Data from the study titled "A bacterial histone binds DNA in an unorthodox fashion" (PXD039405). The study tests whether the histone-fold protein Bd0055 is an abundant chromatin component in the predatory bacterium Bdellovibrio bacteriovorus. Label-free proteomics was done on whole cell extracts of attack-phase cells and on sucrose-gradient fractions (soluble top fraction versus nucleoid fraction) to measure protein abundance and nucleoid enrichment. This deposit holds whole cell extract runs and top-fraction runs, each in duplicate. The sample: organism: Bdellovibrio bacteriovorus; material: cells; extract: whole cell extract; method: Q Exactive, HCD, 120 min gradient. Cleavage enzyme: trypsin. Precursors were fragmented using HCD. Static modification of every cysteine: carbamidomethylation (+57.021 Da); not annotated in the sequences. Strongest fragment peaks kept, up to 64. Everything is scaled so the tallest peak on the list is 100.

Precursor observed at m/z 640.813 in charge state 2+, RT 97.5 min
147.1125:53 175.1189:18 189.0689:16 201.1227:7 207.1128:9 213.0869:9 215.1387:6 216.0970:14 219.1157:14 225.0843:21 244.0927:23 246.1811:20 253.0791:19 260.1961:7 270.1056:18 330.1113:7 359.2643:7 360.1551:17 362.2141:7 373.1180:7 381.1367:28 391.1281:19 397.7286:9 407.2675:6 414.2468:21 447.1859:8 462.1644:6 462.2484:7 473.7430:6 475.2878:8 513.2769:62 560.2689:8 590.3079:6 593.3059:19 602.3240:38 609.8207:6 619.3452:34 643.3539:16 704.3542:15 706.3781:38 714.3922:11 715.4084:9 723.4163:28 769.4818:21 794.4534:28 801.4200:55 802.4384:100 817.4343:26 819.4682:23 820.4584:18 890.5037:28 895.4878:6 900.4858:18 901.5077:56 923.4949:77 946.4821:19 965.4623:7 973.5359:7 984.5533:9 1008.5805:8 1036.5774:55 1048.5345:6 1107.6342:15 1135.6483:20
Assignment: NEM(+15.99)ALSPDFIK (99%)
Elemental formula: C56H89N13O19S; Matched intensity: 33%; Cleavages seen: 8 of 10; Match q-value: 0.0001
Annotated peaks: {"147.1125": "y_1", "260.1961": "y_2", "407.2675": "y_3", "619.3452": "y_5", "706.3781": "y_6", "819.4682": "y_7", "890.5037": "y_8", "244.0927": "b_2", "391.1281": "b_3", "462.1644": "b_4", "602.3240": "y_5-NH3", "802.4384": "y_7-NH3", "973.5359": "y_9-CH4SO", "373.1180": "b_3-H2O", "216.0970": "a_2", "360.1551": "int PDF", "447.1859": "int SPDF"}
Likely interfering peptide: RLQDPLAELVK (2+, m/z 641.38): y_2 246.1811, y_3 359.2643, b_4 513.2769, b_6 723.4163, y_7 769.4818, b_7 794.4534, b_8 923.4949, b_9 1036.5774, b_10 1135.6483